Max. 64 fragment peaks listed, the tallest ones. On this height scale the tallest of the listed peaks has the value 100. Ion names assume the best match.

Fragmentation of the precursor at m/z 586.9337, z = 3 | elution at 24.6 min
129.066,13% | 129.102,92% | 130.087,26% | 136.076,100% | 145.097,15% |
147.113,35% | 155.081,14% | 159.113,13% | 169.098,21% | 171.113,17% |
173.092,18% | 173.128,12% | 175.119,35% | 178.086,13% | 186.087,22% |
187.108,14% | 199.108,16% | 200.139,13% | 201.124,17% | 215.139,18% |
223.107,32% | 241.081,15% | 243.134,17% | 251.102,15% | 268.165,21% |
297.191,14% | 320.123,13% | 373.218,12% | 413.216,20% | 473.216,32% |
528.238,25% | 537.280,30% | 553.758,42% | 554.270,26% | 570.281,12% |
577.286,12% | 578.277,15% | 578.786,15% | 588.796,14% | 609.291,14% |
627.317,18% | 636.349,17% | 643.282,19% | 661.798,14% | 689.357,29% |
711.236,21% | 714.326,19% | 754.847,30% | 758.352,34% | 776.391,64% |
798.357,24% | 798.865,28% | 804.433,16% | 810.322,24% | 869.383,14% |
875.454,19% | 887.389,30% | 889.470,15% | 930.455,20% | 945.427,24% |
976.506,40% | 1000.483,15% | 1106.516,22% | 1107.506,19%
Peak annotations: 136.076 imm(Y), 175.119 y1, 223.107 a2, 251.102 b2, 297.191 internal PAK, 320.123 b3-18, 553.758 y9^2, 661.798 y11^2, 754.847 y13^2, 798.357 y14^2, 798.865 y14^2 13C, 810.322 y6, 1106.516 y9
Possible peptides:
#1 YSSVSEPAKVSEC[Carbamidomethyl]C[Carbamidomethyl]R - good
Formula: C71H115N21O27S2; Calculated mass: 1757.7713 Da; Precursor mass error: +4.5 ppm; Cleavages seen: 6 of 14; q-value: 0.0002; Protein match: Phospholipase A-2-activating protein (PLAA, Q9Y263); Organism: Homo sapiens

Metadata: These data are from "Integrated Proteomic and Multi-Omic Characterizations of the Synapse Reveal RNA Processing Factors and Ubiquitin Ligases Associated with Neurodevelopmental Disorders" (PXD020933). The study covers Homo sapiens and Mus musculus. Digestion was done with trypsin. Fragmentation: HCD; instrument: Q Exactive.